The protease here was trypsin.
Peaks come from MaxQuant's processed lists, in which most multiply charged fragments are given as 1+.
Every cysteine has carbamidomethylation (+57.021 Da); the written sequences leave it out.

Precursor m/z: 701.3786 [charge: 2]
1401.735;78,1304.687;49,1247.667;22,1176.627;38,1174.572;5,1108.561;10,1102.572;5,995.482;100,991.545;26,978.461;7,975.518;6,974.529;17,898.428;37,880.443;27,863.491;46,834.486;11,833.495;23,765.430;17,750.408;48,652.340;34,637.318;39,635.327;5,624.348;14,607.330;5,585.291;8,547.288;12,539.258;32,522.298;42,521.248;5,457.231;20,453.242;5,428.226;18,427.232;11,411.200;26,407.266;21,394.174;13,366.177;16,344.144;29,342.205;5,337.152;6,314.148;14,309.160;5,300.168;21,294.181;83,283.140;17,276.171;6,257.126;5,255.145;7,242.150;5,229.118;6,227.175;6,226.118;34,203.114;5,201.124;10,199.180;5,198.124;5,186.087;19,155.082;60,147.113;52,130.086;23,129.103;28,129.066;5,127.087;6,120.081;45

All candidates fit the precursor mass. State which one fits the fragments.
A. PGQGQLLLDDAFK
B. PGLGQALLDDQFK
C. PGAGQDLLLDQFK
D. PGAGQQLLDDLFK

D - PGAGQQLLDDLFK. Series b and y, matched ions: 7 for A, 7 for B, 11 for C and 21 for D.

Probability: 0.90
Assigned peaks: F immonium = 120.081; a2 = 127.087; int(GA) = 129.066; y1-H2O = 129.103; y1-NH3 = 130.086; y1 = 147.113; b2 = 155.082; int(GQ) = 186.087; a3 = 198.124; int(LL-CO) = 199.180; int(LD-CO) = 201.124; b3 = 226.118; int(LL) = 227.175; int(LD) = 229.118; int(QL) = 242.150; a4 = 255.145; int(QQ) = 257.126; y2-H2O = 276.171; b4 = 283.140; y2 = 294.181; int(GQQ) = 314.148; int(LLD) = 342.205; int(LDD) = 344.144; b5-NH3 = 394.174; y3 = 407.266; b5 = 411.200; int(GQQL) = 427.232; int(LLDD) = 457.231; b6-H2O = 521.248; y4 = 522.298; b6 = 539.258; a7 = 624.348; y5 = 637.318; b7 = 652.340; y6 = 750.408; b8 = 765.430; y7 = 863.491; b9 = 880.443; y8-NH3 = 974.529; b10-NH3 = 978.461; y8 = 991.545; b10 = 995.482; y9-NH3 = 1102.572; b11 = 1108.561; y10 = 1176.627; y11 = 1247.667; y12 = 1304.687; prec = 1401.735